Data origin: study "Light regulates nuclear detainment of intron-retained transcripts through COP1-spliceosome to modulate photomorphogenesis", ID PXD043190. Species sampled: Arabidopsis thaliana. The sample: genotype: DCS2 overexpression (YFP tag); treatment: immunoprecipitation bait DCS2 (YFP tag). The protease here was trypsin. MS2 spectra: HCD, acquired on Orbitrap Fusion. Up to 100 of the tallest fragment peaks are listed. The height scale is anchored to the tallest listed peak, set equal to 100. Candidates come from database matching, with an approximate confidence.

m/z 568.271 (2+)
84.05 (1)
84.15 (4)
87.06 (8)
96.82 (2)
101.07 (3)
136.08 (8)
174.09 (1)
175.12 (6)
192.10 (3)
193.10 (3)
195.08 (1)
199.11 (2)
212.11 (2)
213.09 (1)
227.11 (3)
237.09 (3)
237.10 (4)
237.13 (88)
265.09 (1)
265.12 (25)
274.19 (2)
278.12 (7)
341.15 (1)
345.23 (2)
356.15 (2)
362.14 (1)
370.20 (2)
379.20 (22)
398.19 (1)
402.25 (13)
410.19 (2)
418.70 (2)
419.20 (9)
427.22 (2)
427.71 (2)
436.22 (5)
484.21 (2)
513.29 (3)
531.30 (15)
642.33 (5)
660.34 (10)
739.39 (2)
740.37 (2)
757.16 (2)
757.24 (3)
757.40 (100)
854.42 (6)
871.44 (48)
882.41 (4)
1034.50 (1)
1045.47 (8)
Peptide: TYNPEEGAVR [almost certain, 99%]
Monoisotopic mass: 1134.5306 Da | Explained intensity: 87% | Bond coverage: 9 of 9 | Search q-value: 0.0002 | Neutral mass: 1134.527 Da | Specificity: one end was not made by the enzyme | Order not fixed by the main ion series: none
Ion assignments: 84.05 is E-H2O immonium, 87.06 is N immonium, 136.08 is Y immonium, 175.12 is y1, 199.11 is int(PE-CO), 212.11 is int(NP), 227.11 is int(PE), 237.13 is a2, 265.12 is b2, 274.19 is y2, 278.12 is int(YN), 341.15 is int(NPE), 345.23 is y3, 356.15 is int(PEE), 362.14 is b3-NH3, 370.20 is y7-H2O 2+, 379.20 is y7 2+, 402.25 is y4, 427.22 is y8-H2O 2+, 427.71 is y8-NH3 2+, 436.22 is y8 2+, 484.21 is int(PEEGA), 513.29 is y5-H2O, 531.30 is y5, 642.33 is y6-H2O, 660.34 is y6, 739.39 is y7-H2O, 740.37 is y7-NH3, 757.40 is y7, 854.42 is y8-NH3, 871.44 is y8, 1034.50 is y9